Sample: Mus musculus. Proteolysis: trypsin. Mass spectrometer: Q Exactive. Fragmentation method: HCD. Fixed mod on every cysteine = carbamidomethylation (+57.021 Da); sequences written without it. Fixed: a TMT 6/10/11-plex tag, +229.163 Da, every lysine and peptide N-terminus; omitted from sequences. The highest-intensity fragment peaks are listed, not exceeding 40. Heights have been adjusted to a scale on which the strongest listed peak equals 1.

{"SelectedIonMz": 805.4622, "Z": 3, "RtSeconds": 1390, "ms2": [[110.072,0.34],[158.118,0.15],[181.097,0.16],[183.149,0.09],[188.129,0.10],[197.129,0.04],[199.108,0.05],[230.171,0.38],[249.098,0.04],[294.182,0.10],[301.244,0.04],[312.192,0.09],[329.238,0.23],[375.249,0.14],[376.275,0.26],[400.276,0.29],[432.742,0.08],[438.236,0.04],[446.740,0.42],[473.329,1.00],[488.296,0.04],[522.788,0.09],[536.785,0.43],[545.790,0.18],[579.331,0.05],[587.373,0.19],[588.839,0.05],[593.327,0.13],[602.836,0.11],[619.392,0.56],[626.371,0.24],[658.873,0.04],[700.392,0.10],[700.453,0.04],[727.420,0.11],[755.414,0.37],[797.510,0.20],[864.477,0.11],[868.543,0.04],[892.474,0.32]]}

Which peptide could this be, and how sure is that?
VAPEEHPTLLTEAPLNPK
Assignment confidence: secure, 99%

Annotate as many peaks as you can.
- 376.275: y1
- 473.329: y2
- 587.373: y3
- 700.453: y4
- 797.510: y5
- 868.543: y6
- 329.238: b1
- 400.276: b2
- 626.371: b4
- 755.414: b5
- 892.474: b6
- 446.740: b6 2+
- 545.790: b8 2+
- 658.873: b10 2+
- 536.785: b8-H2O 2+
- 593.327: b9-H2O 2+
- 700.392: b11-H2O 2+
- 301.244: a1
- 727.420: a5
- 864.477: a6
- 181.097: internal PT-H2O
- 199.108: internal PT
- 294.182: internal PTL-H2O
- 312.192: internal PTL
- 110.072: imm. H
- 230.171: tag ion

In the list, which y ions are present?
y1, y2, y3, y4, y5 and y6.

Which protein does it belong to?
Actin, alpha skeletal muscle (Acta1, P68134), residues 98 to 115; it is shared, with other genes numbering 4.

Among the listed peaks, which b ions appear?
b1, b2, b4, b5, b6, b8 and b10.

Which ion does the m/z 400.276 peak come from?
m/z 400.276 represents b2, namely the first 2 residues (VA), charge 1+.